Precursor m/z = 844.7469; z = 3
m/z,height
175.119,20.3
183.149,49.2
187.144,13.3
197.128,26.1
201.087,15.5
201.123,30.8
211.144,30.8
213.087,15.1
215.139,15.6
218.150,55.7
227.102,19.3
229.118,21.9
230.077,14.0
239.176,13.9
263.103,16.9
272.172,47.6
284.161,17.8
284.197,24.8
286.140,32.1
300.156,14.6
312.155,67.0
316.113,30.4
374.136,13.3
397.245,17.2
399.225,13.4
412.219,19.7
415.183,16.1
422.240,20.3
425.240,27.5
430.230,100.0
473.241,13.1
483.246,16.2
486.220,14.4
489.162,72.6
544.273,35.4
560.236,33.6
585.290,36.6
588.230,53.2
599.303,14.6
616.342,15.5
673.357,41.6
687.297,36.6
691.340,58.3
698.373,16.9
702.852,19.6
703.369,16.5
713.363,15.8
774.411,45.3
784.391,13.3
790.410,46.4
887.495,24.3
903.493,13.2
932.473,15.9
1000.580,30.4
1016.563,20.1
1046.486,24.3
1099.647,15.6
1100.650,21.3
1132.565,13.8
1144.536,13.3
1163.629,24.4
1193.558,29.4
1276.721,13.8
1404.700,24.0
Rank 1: VAEDLGIPVDLMM(+15.99)DNLVFNPDAK
Probability: 55%
Alternatives: VAEDLGIPVDLM(+15.99)MDNLVFNPDAK (confidence 35%)
Protein: Ubiquinol--cytochrome c reductase, cytochrome C1 (VSAL_I2660, B6ELJ1) | Taxon: Aliivibrio salmonicida | Neutral mass: 2531.219 Da
Annotated peaks (best match): 218.150 -> y2, 430.230 -> y4, 544.273 -> y5, 691.340 -> y6, 790.410 -> y7, 903.493 -> y8, 1132.565 -> y10, 300.156 -> b3, 415.183 -> b4, 585.290 -> b6, 698.373 -> b7, 201.123 -> y2-NH3, 412.219 -> y4-H2O, 284.197 -> LGI internal, 286.140 -> DLG internal, 312.155 -> PVD internal, 316.113 -> AED internal, 399.225 -> DLGI internal, 425.240 -> IPVD internal

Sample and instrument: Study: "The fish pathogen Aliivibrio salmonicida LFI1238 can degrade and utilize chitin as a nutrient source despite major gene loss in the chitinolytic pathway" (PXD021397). The sample was taken from Aliivibrio salmonicida LFI1238. The sample: strain: LFI1238; medium: minimal medium with 1% beta-chitin as sole carbon source; time: mid-exponential phase. Proteins were subjected to digestion with trypsin. Fragmentation: HCD; instrument: Q Exactive.